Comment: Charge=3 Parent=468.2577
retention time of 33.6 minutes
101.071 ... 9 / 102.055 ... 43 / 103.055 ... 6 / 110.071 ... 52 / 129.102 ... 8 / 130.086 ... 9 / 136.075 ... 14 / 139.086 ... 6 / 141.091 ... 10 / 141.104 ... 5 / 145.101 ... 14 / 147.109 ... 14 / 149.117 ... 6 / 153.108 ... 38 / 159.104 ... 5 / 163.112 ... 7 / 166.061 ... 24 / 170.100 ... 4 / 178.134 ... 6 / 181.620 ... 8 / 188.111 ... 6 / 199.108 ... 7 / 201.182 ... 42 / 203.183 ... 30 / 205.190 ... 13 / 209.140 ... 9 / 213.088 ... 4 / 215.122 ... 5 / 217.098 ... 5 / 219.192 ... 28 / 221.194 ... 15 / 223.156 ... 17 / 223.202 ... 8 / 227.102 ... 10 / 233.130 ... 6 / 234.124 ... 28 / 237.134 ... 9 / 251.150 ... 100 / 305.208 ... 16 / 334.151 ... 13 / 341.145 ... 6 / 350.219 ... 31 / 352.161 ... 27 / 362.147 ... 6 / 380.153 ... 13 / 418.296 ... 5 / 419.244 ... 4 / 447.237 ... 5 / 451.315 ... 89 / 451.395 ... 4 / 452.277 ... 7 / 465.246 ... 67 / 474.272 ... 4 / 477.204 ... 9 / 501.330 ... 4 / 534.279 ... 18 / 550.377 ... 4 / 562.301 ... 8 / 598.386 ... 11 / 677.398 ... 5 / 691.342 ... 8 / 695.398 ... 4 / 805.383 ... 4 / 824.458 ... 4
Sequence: LHVDPENFK[iTRAQ8plex]
How sure: 99%
PTMs: an iTRAQ 8-plex tag on K9
Formula: C57[13C]7H99N16[15N]O18
Monoisotopic mass: 1401.7559 Da
Share of listed intensity explained: 52%
Bond coverage: 7 of 8
Neutral mass: 1401.751 Da
Order taken from the database: L1-H2
Assignments:
101.071 ... 9 <?> / 102.055 ... 43 <E immonium> / 103.055 ... 6 <?> / 110.071 ... 52 <H immonium> / 129.102 ... 8 <?> / 130.086 ... 9 <?> / 136.075 ... 14 <?> / 139.086 ... 6 <?> / 141.091 ... 10 <?> / 141.104 ... 5 <?> / 145.101 ... 14 <?> / 147.109 ... 14 <?> / 149.117 ... 6 <?> / 153.108 ... 38 <?> / 159.104 ... 5 <?> / 163.112 ... 7 <?> / 166.061 ... 24 <?> / 170.100 ... 4 <?> / 178.134 ... 6 <?> / 181.620 ... 8 <?> / 188.111 ... 6 <?> / 199.108 ... 7 <internal-PE-CO> / 201.182 ... 42 <?> / 203.183 ... 30 <?> / 205.190 ... 13 <?> / 209.140 ... 9 <internal-HV-CO> / 213.088 ... 4 <internal-DP> / 215.122 ... 5 <?> / 217.098 ... 5 <?> / 219.192 ... 28 <?> / 221.194 ... 15 <?> / 223.156 ... 17 <a2> / 223.202 ... 8 <?> / 227.102 ... 10 <internal-PE> / 233.130 ... 6 <b4²⁺> / 234.124 ... 28 <?> / 237.134 ... 9 <internal-HV> / 251.150 ... 100 <b2> / 305.208 ... 16 <?> / 334.151 ... 13 <?> / 341.145 ... 6 <internal-PEN> / 350.219 ... 31 <b3> / 352.161 ... 27 <internal-HVD> / 362.147 ... 6 <?> / 380.153 ... 13 <?> / 418.296 ... 5 <?> / 419.244 ... 4 <?> / 447.237 ... 5 <b4-H2O> / 451.315 ... 89 <y1> / 451.395 ... 4 <?> / 452.277 ... 7 <?> / 465.246 ... 67 <b4> / 474.272 ... 4 <?> / 477.204 ... 9 <?> / 501.330 ... 4 <?> / 534.279 ... 18 <?> / 550.377 ... 4 <?> / 562.301 ... 8 <b5> / 598.386 ... 11 <y2> / 677.398 ... 5 <?> / 691.342 ... 8 <b6> / 695.398 ... 4 <y3-NH3> / 805.383 ... 4 <b7> / 824.458 ... 4 <y4-NH3>

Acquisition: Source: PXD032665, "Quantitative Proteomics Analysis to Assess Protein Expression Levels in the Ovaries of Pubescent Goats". Organism: Capra hircus. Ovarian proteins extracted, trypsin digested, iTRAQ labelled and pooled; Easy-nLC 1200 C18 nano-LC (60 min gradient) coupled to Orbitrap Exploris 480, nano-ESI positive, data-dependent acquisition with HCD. Sample details: strain: Anhui white goat; material: ovary; itraq mix: prepubertal and pubertal ovaries. enzyme=trypsin.